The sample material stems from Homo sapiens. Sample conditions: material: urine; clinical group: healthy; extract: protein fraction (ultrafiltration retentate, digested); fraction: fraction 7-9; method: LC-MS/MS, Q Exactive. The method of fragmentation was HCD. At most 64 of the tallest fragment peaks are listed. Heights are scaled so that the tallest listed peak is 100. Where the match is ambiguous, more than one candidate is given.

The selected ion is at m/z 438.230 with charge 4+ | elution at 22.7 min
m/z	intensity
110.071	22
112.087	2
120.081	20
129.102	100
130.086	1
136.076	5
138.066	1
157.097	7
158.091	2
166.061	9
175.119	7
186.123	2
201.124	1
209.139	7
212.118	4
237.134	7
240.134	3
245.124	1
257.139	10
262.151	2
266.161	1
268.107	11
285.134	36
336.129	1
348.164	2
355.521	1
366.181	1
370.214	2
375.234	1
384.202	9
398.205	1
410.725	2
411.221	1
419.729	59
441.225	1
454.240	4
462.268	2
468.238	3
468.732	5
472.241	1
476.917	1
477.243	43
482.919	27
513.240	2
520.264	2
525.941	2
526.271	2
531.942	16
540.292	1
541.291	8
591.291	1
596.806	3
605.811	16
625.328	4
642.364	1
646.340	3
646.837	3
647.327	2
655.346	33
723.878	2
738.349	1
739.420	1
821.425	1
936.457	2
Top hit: GVFHVEKN(deam)GRYSISR - confident
Modifications: deamidation on N8
Formula: C77H120N24O23
Bond coverage: 12 of 14
From protein: CD44 antigen (CD44, P16070)
Order not shown by the fragments: G1-V2, G9-R10
Peak assignments:
129.10: a2
419.73: y7++
477.24: y8++
285.13: internal-FH
655.35: y11++
482.92: y12+++
110.07: imm H
120.08: imm F
531.94: y13+++
605.81: y10++
257.14: internal-FH-CO
384.20: internal-VFH
541.29: y9++
209.14: internal-HV-CO
175.12: y1
157.10: b2
237.13: internal-HV
136.08: imm Y
468.73: y8-NH3++
625.33: y5
468.24: y8-H2O++
646.84: y11-NH3++
596.81: y10-H2O++
646.34: y11-H2O++
723.88: y12++
410.73: y7-H2O++
262.15: y2
158.09: y1-NH3
462.27: y4
936.46: y8-NH3
112.09: imm R-NH3
472.24: internal-VEKN(deam)
540.29: b5
441.23: b4
201.12: internal-SI
411.22: y7-NH3++
375.23: y3
245.12: y2-NH3
821.43: y7-NH3